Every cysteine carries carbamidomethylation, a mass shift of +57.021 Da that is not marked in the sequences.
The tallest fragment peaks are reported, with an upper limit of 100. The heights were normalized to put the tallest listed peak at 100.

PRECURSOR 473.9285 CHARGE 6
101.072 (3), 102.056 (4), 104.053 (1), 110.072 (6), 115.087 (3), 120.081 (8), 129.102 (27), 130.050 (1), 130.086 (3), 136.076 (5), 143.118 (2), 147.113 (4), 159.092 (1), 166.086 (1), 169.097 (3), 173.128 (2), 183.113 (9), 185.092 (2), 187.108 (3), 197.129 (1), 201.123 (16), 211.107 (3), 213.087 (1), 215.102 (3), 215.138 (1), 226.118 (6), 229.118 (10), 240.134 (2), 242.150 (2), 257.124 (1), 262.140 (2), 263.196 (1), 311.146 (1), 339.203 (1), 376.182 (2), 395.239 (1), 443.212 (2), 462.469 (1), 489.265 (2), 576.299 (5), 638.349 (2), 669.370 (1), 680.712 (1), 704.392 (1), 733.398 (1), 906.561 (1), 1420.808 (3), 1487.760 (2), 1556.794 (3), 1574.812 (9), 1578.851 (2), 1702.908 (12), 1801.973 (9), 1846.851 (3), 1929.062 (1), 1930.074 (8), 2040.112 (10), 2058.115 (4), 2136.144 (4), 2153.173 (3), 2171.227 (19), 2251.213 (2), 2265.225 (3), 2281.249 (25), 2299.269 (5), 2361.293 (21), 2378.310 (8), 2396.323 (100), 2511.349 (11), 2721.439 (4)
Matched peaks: Q immonium 101.072; E immonium 102.056; y1-18 129.102; y1-17 130.086; y1 147.113; int(DP-28) 185.092; int(VD-28) 187.108; a2 201.123; b2-18 211.107; int(DP) 213.087; int(VD) 215.102; int(PQ) 226.118; b2 229.118; int(QI) 242.150; y2 262.140; int(PQI) 339.203; y3 376.182; b4 443.212; y4 489.265; y5 576.299; y6 704.392; y13-18 1556.794; y13 1574.812; y14 1702.908; y15 1801.973; y16 1930.074; y17-18 2040.112; y17 2058.115; y18 2171.227; y19-18 2281.249; y19 2299.269; y20-18 2378.310; y20 2396.323; y21 2511.349; y23-18 2721.439
Call: VEVDPQIQKVKSQEREQIKSLNDK 0.99
Precursor error: +0.9 ppm
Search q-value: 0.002
Organism: Mus musculus
Measured neutral mass: 2837.527 Da
Residues the ladder does not order: V1-E2, S12-I18

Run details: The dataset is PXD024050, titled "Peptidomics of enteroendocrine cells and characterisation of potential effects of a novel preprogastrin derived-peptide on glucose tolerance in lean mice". Biological source: Mus musculus. Sample preparation did not include digestion with a protease. Recorded on Q Exactive.